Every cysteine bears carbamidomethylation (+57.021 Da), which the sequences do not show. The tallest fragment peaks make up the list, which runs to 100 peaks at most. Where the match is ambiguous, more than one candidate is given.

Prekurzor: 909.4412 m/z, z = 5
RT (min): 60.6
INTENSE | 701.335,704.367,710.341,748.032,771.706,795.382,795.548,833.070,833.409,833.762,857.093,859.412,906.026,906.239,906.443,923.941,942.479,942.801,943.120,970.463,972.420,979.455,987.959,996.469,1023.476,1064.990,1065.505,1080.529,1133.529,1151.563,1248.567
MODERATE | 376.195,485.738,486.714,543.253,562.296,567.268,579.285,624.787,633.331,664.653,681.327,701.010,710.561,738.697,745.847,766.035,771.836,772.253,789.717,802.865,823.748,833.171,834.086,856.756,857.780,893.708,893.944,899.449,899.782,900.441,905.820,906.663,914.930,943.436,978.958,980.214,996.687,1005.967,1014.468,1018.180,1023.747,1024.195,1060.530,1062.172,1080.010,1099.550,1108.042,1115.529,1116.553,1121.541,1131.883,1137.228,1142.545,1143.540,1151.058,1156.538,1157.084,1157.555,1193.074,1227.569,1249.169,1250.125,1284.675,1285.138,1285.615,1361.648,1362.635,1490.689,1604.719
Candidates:
1) RHEAFESDLAAHQDRVEHIAALAQELNELDYHEAASVNSR picked at isotope +1	fair, 65%
2) RHEAFESDLAAHQDR[+0.9840]VEHIAALAQELNELDYHEAASVNSR	speculative, 10%
3) RHEAFESDLAAHQ[+0.9840]DRVEHIAALAQELNELDYHEAASVNSR	speculative, 10%
Observed mass: 4542.170 Da (M+1 peak)
Assignments (first sequence):
* 376.20 = y3
* 562.30 = y5
* 633.33 = y6
* 704.37 = y7
* 833.41 = y8
* 970.46 = y9
* 485.74 = y9(2+)
* 1133.53 = y10
* 567.27 = y10(2+)
* 1248.57 = y11
* 624.79 = y11(2+)
* 1361.65 = y12
* 681.33 = y12(2+)
* 1490.69 = y13
* 745.85 = y13(2+)
* 1604.72 = y14
* 802.87 = y14(2+)
* 859.41 = y15(2+)
* 923.94 = y16(2+)
* 987.96 = y17(2+)
* 1023.48 = y18(2+)
* 1080.01 = y19(2+)
* 1115.53 = y20(2+)
* 1151.06 = y21(2+)
* 972.42 = b8
* 486.71 = b8(2+)
* 543.25 = b9(2+)
* 1156.54 = b10
* 1227.57 = b11
* 996.47 = b17(2+)
* 664.65 = b17(3+)
* 1064.99 = b18(2+)
* 710.34 = b18(3+)
* 1121.54 = b19(2+)
* 748.03 = b19(3+)
* 771.71 = b20(3+)
* 795.38 = b21(3+)
* 833.07 = b22(3+)
* 856.76 = b23(3+)
* 899.45 = b24(3+)
* 942.48 = b25(3+)
* 1018.18 = b27(3+)
* 1137.23 = b30(3+)
* 914.93 = y16-H2O(2+)
* 978.96 = y17-H2O(2+)
* 979.46 = y17-NH3(2+)
* 1014.47 = y18-H2O(2+)
* 1142.55 = y21-NH3(2+)
* 905.82 = precursor-NH3(5+)
* 857.09 = b23(3+) isotope
* 899.78 = b24(3+) isotope
* 906.03 = precursor-NH3(5+) isotope
* 1151.56 = y21(2+) isotope

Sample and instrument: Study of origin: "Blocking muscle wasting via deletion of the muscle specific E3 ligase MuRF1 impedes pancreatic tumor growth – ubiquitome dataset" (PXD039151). Sample organism: Mus musculus. Sample conditions: material: tibialis anterior muscle (pooled); extract: diGly (K-ε-GG) ubiquitin remnant peptide enrichment. The digestion used trypsin. The peptide ions were fragmented by HCD; the mass spectrometer was Orbitrap Fusion Lumos.